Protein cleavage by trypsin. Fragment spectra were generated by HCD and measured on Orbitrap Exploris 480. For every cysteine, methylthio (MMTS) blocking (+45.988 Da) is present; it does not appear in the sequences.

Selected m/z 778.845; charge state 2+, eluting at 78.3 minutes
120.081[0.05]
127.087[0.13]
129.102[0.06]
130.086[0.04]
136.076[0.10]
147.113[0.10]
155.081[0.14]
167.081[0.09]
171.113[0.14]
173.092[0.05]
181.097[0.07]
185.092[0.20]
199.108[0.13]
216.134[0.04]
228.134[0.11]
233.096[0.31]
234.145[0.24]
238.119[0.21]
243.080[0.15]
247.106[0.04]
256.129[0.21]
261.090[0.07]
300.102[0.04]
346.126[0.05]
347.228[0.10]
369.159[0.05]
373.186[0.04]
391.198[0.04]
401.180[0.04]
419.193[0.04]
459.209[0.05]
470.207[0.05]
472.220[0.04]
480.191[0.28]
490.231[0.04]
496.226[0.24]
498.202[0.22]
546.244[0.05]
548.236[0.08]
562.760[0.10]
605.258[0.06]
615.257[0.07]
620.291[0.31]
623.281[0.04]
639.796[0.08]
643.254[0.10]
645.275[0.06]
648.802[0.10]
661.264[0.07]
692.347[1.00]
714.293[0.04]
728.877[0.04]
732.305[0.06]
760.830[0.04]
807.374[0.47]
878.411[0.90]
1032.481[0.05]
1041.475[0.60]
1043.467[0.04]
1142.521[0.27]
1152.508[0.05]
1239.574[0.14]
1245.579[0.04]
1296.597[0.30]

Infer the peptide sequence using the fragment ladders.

The precursor sits at m/z 778.845 with charge 2+, so the neutral mass is 1555.675 Da.

For the y series, read from the C-terminus and start from water plus a proton (19.018):
y1 147.113: +128.095 = K
y2 234.145: +87.032 = S
y3 347.228: +113.083 = L/I
y4 496.226: +148.998 = C(+45.99)
y6 692.347: +196.121 = possibly P + V
y7 807.374: +115.027 = D
y8 878.411: +71.037 = A
y9 1041.475: +163.064 = Y
y10 1142.521: +101.046 = T
y11 1239.574: +97.053 = P
y12 1296.597: +57.023 = G
Step from the last y ion to MH+: 260.09 = possibly E + M

That gives [260.09 Da]GPTYAD[196.121 Da]CLSK; these steps do not settle the rest. Any L could be I.

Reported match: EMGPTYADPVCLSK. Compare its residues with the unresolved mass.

260.09 Da is EM, whose residues add up to 260.083.
196.121 Da is PV, whose residues add up to 196.121.
Total: 1555.672 Da calculated, 1555.675 Da from the precursor.

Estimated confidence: 99%
Assigned peaks: 127.087: internal GP-CO; 129.102: y1-H2O+; 130.086: y1-NH3+; 136.076: imm Y; 147.113: y1+; 155.081: internal GP; 171.113: internal PT-CO; 181.097: internal PT-H2O; 199.108: internal PT; 216.134: y2-H2O+; 233.096: a2+; 234.145: y2+; 238.119: internal GPT-H2O; 243.080: b2-H2O+; 256.129: internal GPT; 261.090: b2+; 300.102: b3-H2O+; 346.126: internal PVC; 347.228: y3+; 419.193: internal GPTY; 459.209: internal PVCL; 496.226: y4+; 498.202: b5-H2O+; 546.244: internal PVCLS; 548.236: internal PTYAD; 562.760: y10-H2O++; 620.291: y11++; 639.796: y12-H2O++; 648.802: y12++; 661.264: b6-H2O+; 692.347: y6+; 732.305: b7-H2O+; 807.374: y7+; 878.411: y8+; 1041.475: y9+; 1142.521: y10+; 1239.574: y11+; 1296.597: y12+